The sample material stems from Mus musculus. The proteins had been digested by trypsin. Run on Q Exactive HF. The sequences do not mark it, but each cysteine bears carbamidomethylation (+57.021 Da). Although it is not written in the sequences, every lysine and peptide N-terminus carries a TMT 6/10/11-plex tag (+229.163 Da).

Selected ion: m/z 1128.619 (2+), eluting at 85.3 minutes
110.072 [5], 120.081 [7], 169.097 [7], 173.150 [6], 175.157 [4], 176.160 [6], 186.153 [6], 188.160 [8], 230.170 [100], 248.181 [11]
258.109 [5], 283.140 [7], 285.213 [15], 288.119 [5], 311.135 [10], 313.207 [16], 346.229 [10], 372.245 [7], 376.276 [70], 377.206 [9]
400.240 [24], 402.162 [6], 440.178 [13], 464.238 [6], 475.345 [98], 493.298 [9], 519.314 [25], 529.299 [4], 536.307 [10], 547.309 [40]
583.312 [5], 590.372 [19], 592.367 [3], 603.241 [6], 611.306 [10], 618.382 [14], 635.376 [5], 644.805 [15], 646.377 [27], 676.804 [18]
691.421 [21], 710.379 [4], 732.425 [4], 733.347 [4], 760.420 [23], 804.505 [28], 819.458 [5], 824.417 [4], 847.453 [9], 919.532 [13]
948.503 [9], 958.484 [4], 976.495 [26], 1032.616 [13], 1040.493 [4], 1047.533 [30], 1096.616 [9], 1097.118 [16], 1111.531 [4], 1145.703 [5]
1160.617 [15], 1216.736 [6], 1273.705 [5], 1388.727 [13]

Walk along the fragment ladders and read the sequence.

The 2+ precursor at m/z 1128.619 corresponds to a neutral mass of 2255.223 Da.

y series read C-terminus first; origin at water plus a proton (19.018):
y1 376.276: +357.258 = K(+229.16)
y2 475.345: +99.069 = V
y3 590.372: +115.027 = D
y4 691.421: +101.049 = T
y5 804.505: +113.084 = L/I
y6 919.532: +115.027 = D
y7 1032.616: +113.084 = L/I
y8 1145.703: +113.087 = L/I
y9 1216.736: +71.033 = A
Last y ion to MH+: 1039.49 = an unread stretch

b series (read from the N-terminus; start 1.007, a proton):
b1 377.206: +376.199 = M(+15.99) with the terminal +229.16
b2 464.238: +87.032 = S
b3 611.306: +147.068 = F
b4 710.379: +99.073 = V
b5 824.417: +114.038 = N
b7 1040.493: +216.076 = a gap (could be D + T, or E + S, in either order)
b8 1111.531: +71.038 = A

Partial sequence: M(+15.99)SFVN[216.076]ALLDLTDVK. Each L may be isoleucine.

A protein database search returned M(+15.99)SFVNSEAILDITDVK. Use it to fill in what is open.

- SE: calculated 216.075, observed 216.076
Calculated mass 2255.212 Da; observed 2255.223 Da.

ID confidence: 99%
Fragment assignments: 120.081 is immonium F | 230.170 is cleaved tag | 288.119 is internal SEA | 376.276 is y1 | 377.206 is b1 | 400.240 is b2-CH4SO | 402.162 is internal NSEA | 464.238 is b2 | 475.345 is y2 | 547.309 is b3-CH4SO | 583.312 is a3 | 590.372 is y3 | 611.306 is b3 | 646.377 is b4-CH4SO | 691.421 is y4 | 710.379 is b4 | 760.420 is b5-CH4SO | 804.505 is y5 | 824.417 is b5 | 847.453 is b6-CH4SO | 919.532 is y6 | 976.495 is b7-CH4SO | 1032.616 is y7 | 1040.493 is b7 | 1047.533 is b8-CH4SO | 1096.616 is parent-CH4SO(2+) | 1097.118 is parent-CH4SO(2+) 13C | 1111.531 is b8 | 1145.703 is y8 | 1160.617 is b9-CH4SO | 1216.736 is y9 | 1273.705 is b10-CH4SO | 1388.727 is b11-CH4SO